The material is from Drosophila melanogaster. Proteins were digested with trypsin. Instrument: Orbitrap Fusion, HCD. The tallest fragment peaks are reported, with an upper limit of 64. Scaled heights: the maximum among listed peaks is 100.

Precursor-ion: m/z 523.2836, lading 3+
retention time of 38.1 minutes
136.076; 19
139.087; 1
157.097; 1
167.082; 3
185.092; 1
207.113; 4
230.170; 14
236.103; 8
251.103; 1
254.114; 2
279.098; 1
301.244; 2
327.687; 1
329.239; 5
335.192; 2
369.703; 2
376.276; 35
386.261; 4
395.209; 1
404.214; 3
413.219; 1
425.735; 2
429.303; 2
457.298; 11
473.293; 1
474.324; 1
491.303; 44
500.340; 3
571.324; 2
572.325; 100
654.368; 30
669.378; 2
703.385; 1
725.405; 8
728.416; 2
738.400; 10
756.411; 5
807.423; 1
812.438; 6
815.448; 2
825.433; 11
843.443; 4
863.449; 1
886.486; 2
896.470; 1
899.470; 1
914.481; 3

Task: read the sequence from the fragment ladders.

The precursor has m/z 523.2836 and charge 3+, which gives a neutral mass of 1566.829 Da.

The y ladder begins at 19.018 (water plus a proton) and is read from the C-terminus:
y1 376.276: +357.258 = K(+229.16)
y2 491.303: +115.027 = D
y3 654.368: +163.065 = Y
y4 725.405: +71.037 = A
y5 812.438: +87.033 = S
y6 899.470: +87.032 = S
Remainder from the last y ion to MH+: 668.37 = an unread stretch

b series (read from the N-terminus; start 1.007, a proton):
b1 329.239: +328.232 = V with the terminal +229.16
b2 386.261: +57.022 = G
b3 457.298: +71.037 = A
b4 572.325: +115.027 = D
b5 669.378: +97.053 = P
b6 756.411: +87.033 = S
b7 843.443: +87.032 = S
b8 914.481: +71.038 = A
Delta (MH+ - H2O - last b): 635.34 = an unread stretch

The match is [TMT6plex]-VGADPSSAYDK[TMT6plex] (calculated mass 1566.830 Da).

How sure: confident, 99%
Identified fragments: 136.076 imm Y, 157.097 internal-PS-CO, 167.082 internal-PS-H2O, 185.092 internal-PS, 230.170 cleaved tag, 251.103 internal-YD-CO, 279.098 internal-YD, 301.244 a1, 327.687 y3 2+, 329.239 b1, 376.276 y1, 386.261 b2, 429.303 a3, 457.298 b3, 473.293 y2-H2O, 491.303 y2, 572.325 b4, 654.368 y3, 669.378 b5, 725.405 y4, 728.416 a6, 738.400 b6-H2O, 756.411 b6, 812.438 y5, 815.448 a7, 825.433 b7-H2O, 843.443 b7, 886.486 a8, 896.470 b8-H2O, 899.470 y6, 914.481 b8